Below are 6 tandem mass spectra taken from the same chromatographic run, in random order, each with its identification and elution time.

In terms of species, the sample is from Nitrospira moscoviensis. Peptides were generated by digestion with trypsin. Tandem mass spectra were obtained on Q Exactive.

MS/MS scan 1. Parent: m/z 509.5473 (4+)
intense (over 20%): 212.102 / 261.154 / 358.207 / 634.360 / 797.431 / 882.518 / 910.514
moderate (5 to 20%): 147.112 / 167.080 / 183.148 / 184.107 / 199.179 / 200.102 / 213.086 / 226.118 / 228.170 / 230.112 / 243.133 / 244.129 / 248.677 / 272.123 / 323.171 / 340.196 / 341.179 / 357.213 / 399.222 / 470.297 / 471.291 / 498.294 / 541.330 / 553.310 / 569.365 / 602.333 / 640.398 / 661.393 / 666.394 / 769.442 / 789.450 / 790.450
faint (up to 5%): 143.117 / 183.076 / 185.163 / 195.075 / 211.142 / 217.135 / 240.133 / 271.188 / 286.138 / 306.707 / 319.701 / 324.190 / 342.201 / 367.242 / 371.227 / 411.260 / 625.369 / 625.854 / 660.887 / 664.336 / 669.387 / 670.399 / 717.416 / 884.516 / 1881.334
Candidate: VKELVAQPIRDAIMIPNK
Confidence in the match: 99%
Annotation:
| m/z | ion |
|---|---|
| 358.207 | y3 |
| 212.102 | int PN |
| 634.360 | y11^2 |
| 261.154 | y2 |
| 341.179 | y3-NH3 |
| 666.394 | int PIRDAI |
| 640.398 | b6 |
| 471.291 | y4 |
| 569.365 | b5 |
| 147.112 | y1 |
| 226.118 | int QP |
| 244.129 | y2-NH3 |
| 470.297 | b4 |
| 228.170 | b2 |
| 357.213 | b3 |
| 243.133 | int EL |
| 553.310 | int PIRDA |
| 340.196 | y3-H2O |
| 184.107 | int PN-CO |
| 200.102 | int AQ |
| 602.333 | y5 |
| 660.887 | b12^2 |
| 342.201 | int ELV |
| 367.242 | int PIR |
| 371.227 | int KEL |
| 717.416 | b13^2 |
| 324.190 | int ELV-H2O |
| 625.369 | b11^2 |
| 211.142 | b2-NH3 |
| 625.854 | y11-NH3^2 |
tR = 58.1 min

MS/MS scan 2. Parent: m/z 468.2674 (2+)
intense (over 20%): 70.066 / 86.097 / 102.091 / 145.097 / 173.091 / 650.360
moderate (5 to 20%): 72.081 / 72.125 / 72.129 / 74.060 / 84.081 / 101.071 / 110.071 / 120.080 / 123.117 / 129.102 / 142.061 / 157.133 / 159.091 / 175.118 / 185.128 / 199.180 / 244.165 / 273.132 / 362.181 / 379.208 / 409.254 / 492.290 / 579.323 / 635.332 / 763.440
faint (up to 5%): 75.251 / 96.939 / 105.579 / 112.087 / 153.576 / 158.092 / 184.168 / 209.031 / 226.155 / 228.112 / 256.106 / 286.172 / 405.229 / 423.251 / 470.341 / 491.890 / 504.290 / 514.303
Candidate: TAIASIFGR
Confidence in the match: 99%
Annotation:
| m/z | ion |
|---|---|
| 86.097 | immonium L/I |
| 145.097 | a2 |
| 650.360 | y6 |
| 173.091 | b2 |
| 579.323 | y5 |
| 120.080 | immonium F |
| 763.440 | y7 |
| 175.118 | y1 |
| 379.208 | y3 |
| 157.133 | int AI-CO |
| 74.060 | a1 |
| 185.128 | int AI |
| 492.290 | y4 |
| 362.181 | y3-NH3 |
| 286.172 | b3 |
| 112.087 | immonium R-NH3 |
| 158.092 | y1-NH3 |
tR = 56.2 min

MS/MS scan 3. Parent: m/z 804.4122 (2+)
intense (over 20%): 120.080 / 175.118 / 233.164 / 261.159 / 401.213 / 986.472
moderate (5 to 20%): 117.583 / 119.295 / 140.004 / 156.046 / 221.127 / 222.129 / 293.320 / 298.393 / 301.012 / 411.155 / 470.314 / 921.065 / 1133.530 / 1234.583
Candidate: LFLTFPMNKDPER
Confidence in the match: 99%
Annotation:
| m/z | ion |
|---|---|
| 401.213 | y3 |
| 261.159 | b2 |
| 986.472 | y8 |
| 233.164 | a2 |
| 120.080 | immonium F |
| 175.118 | y1 |
| 1234.583 | y10 |
| 1133.530 | y9 |
tR = 65.9 min

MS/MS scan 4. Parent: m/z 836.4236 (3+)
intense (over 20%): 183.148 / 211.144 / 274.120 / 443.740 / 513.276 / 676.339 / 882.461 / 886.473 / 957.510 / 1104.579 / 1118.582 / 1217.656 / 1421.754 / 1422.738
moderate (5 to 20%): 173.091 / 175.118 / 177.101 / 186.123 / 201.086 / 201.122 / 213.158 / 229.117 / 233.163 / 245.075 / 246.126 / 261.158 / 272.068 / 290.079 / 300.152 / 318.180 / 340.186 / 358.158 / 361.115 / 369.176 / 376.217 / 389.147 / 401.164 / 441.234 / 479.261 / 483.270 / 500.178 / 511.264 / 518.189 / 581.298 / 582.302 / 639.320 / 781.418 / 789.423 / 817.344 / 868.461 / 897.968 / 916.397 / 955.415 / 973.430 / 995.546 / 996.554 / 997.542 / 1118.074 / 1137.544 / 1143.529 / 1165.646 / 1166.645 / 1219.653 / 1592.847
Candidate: VAEC(+57.02)IDEVGIGFLFAPLYHGATK
Confidence in the match: 98%
Annotation:
| m/z | ion |
|---|---|
| 886.473 | y8 |
| 1104.579 | y10 |
| 957.510 | y9 |
| 513.276 | y5 |
| 274.120 | int C(+57.02)I |
| 676.339 | y6 |
| 1421.754 | y13 |
| 443.740 | y8^2 |
| 183.148 | int PL-CO |
| 1217.656 | y11 |
| 211.144 | int PL |
| 376.217 | y4 |
| 246.126 | int C(+57.02)I-CO |
| 290.079 | int EC(+57.02) |
| 868.461 | y8-H2O |
| 300.152 | b3 |
| 639.320 | int PLYHGA |
| 229.117 | int ID |
| 511.264 | int PLYH |
| 361.115 | int AEC(+57.02) |
| 261.158 | int FL |
| 318.180 | int IGF |
| 245.075 | int DE |
| 973.430 | b9 |
| 201.122 | int ID-CO |
| 233.163 | int FL-CO |
| 401.164 | int DEVG |
| 1143.529 | b11 |
| 358.158 | int IDE |
| 817.344 | b7 |
| 272.068 | int EC(+57.02)-H2O |
| 201.086 | int AE |
| 479.261 | y9^2 |
| 955.415 | b9-H2O |
| 389.147 | int C(+57.02)ID |
| 789.423 | y7 |
| 518.189 | int EC(+57.02)ID |
| 173.091 | int AT |
| 916.397 | b8 |
tR = 101.7 min

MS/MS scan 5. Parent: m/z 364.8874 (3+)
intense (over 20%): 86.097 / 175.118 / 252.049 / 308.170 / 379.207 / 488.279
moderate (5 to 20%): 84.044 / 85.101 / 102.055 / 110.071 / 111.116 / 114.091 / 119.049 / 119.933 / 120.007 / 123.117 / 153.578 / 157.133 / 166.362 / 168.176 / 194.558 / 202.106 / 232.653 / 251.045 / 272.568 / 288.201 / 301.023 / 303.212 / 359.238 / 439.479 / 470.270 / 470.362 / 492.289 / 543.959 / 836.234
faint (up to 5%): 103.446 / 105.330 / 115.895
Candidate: AVHALIEALR
Confidence in the match: 99%
Annotation:
| m/z | ion |
|---|---|
| 86.097 | immonium L/I |
| 175.118 | y1 |
| 488.279 | y4 |
| 379.207 | b4 |
| 308.170 | b3 |
| 110.071 | immonium H |
| 359.238 | y3 |
| 492.289 | b5 |
| 288.201 | y2 |
| 470.270 | y4-H2O |
| 102.055 | immonium E |
| 84.044 | immonium E-H2O |
tR = 42.0 min

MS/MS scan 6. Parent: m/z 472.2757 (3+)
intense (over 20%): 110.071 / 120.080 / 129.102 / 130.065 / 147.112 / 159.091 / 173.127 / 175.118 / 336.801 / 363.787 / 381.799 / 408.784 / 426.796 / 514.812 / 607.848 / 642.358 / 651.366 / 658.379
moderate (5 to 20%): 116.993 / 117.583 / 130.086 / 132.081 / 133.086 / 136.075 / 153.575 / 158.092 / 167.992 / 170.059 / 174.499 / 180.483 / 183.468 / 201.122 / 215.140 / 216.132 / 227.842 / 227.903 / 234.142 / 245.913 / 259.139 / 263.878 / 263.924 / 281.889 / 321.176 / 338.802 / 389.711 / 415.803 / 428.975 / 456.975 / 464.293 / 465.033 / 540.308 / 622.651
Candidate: ISWTLRPVVSTR
Confidence in the match: 99%
Annotation:
| m/z | ion |
|---|---|
| 651.366 | y11^2 |
| 159.091 | immonium W |
| 607.848 | y10^2 |
| 514.812 | y9^2 |
| 173.127 | a2 |
| 658.379 | y6 |
| 175.118 | y1 |
| 642.358 | y11-H2O^2 |
| 158.092 | y1-NH3 |
| 259.139 | y2-NH3 |
| 201.122 | b2 |
| 464.293 | y8^2 |
tR = 55.8 min